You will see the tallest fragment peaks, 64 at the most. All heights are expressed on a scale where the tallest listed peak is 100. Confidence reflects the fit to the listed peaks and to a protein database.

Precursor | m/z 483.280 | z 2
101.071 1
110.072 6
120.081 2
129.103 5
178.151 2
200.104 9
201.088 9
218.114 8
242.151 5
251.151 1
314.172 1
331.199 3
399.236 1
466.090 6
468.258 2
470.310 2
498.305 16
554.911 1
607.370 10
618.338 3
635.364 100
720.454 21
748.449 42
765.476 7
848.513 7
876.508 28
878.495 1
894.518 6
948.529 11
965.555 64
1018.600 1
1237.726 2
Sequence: REIVHIQA
Confidence: 50%
Alternative assignments: REIVHLQA (50%)
These differ only by I and L, which have the same mass.
Peak identities, assuming the first: 635.364 = b_5, 965.555 = p, 748.449 = b_6, 876.508 = b_7, 720.454 = a_6, 498.305 = b_4, 607.370 = a_5, 200.104 = y_2-H2O, 201.088 = y_2-NH3, 218.114 = y_2, 848.513 = a_7, 110.072 = H immonium, 242.151 = internal IQ, 331.199 = y_3, 618.338 = b_5-NH3, 470.310 = a_4, 468.258 = y_4, 101.071 = Q immonium, 314.172 = y_3-NH3, 251.151 = internal HI, 399.236 = b_3

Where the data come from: The biological source of the sample is Homo sapiens. Sample details: strain: HCT116; material: colon cancer cells. These are peptides measured without any protease digest. Data were collected on Orbitrap Fusion Lumos.